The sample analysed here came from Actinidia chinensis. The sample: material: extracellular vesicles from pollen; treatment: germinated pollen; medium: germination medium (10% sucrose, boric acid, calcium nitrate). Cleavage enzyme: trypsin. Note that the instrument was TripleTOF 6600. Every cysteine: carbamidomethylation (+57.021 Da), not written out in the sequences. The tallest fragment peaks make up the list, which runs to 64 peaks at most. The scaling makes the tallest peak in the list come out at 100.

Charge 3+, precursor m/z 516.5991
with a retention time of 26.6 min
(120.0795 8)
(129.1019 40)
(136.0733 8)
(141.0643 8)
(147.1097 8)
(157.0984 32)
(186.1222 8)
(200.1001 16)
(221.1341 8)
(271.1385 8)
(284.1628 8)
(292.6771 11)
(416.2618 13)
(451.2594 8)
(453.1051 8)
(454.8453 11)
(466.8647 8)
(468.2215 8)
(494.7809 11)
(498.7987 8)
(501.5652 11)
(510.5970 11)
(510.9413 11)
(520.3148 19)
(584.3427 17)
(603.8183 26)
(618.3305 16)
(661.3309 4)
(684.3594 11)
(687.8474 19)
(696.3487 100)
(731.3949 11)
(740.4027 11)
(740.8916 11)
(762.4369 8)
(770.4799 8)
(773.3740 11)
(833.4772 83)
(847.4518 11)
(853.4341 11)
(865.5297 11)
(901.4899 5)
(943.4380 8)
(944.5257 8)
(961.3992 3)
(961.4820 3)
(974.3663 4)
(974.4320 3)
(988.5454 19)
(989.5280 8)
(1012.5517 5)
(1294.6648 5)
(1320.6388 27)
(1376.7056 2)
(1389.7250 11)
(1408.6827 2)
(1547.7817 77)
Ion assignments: 696.3487 = y13^2; 1547.7817 = precursor; 129.1019 = a2; 157.0984 = b2; 1320.6388 = y12; 603.8183 = y11^2; 988.5454 = y9; 687.8474 = y13-17^2; 618.3305 = y5; 494.7809 = y9^2; 510.5970 = precursor-18^3; 731.3949 = y6; 451.2594 = y8^2
Likeliest peptide: GVANSMSGLIADKER (prob. 99%)
Modifications: none; Chemical formula: C63H110N20O23S; Monoisotopic mass: 1546.7773 Da; Intensity explained: 47%; Taxon: Actinidia chinensis